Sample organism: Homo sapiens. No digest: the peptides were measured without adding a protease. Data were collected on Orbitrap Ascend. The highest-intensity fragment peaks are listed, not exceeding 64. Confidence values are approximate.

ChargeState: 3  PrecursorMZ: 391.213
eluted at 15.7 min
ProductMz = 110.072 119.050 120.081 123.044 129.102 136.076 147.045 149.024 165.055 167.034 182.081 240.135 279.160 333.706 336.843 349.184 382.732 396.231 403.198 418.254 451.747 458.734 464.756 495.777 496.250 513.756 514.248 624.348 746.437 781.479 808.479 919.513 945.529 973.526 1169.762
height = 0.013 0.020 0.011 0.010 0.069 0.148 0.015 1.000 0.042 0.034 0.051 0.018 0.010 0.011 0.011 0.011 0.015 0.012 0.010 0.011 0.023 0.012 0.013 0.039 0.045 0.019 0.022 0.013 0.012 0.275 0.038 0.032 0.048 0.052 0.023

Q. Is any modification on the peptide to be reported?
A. Modifications to report: none.

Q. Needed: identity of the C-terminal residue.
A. Tyrosine, symbol Y.

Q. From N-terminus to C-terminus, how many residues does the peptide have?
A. Length: 9 residues.

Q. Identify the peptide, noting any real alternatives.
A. KKRTNYQAY
Confidence: 99%
Alternative assignments: none close

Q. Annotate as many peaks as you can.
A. 129.102 (b2(2+)) | 136.076 (imm(Y)) | 182.081 (y1) | 396.231 (b6(2+)) | 451.747 (b7-NH3(2+)) | 495.777 (b8(2+)) | 513.756 (y8-NH3(2+)) | 919.513 (b7) | 973.526 (b8-NH3)